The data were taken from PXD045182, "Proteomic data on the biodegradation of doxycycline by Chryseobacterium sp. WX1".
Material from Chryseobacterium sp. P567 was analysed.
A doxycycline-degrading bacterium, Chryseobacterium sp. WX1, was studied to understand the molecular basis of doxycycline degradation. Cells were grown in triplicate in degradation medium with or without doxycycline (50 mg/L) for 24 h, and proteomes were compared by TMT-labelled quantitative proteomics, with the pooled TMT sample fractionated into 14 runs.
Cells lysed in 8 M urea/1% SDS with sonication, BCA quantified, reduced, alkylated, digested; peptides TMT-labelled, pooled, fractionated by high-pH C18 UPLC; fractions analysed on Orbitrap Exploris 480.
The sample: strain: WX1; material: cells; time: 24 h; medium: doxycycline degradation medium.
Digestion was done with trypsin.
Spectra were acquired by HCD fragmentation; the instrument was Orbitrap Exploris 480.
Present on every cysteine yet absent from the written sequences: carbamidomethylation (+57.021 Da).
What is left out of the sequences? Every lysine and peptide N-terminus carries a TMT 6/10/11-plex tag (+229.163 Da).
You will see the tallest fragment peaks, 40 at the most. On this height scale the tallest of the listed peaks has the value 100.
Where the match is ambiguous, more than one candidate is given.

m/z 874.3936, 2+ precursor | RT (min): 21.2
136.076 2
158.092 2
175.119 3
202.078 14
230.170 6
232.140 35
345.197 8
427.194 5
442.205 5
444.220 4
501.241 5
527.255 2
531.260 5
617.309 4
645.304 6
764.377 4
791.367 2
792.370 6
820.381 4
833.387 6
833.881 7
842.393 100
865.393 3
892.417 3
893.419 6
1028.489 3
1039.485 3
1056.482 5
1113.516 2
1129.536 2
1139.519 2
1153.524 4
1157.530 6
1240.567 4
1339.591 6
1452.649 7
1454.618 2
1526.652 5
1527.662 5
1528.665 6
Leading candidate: DGENFTYTM[Oxidation]PDGR
Estimated probability: 0.99
Explained intensity: 80%; Bonds covered: 10 of 12; Source protein: Activator of HSP90 ATPase (EU348_05360, A0A411DJV3); Position in protein: 77-89; Stretches of unproven order: G2-E3, P10-D11
Assigned peaks: 842.393 p-CH4SO++; 232.140 y2; 345.197 b1; 1452.649 b11-CH4SO; 893.419 b6; 230.170 intact tag; 1339.591 y12-CH4SO; 1157.530 b8; 792.370 b5; 645.304 b4; 531.260 b3; 427.194 y4-NH3; 1056.482 b7; 617.309 a4; 764.377 a5; 1240.567 b9-CH4SO; 444.220 y4; 1153.524 y10-CH4SO; 865.393 p-H2O++; 892.417 y8-CH4SO; 1039.485 y9-CH4SO; 1028.489 a7; 175.119 y1; 791.367 y7-CH4SO; 1129.536 a8; 136.076 immonium Y; 1139.519 b8-H2O; 527.255 y5-CH4SO; 158.092 y1-NH3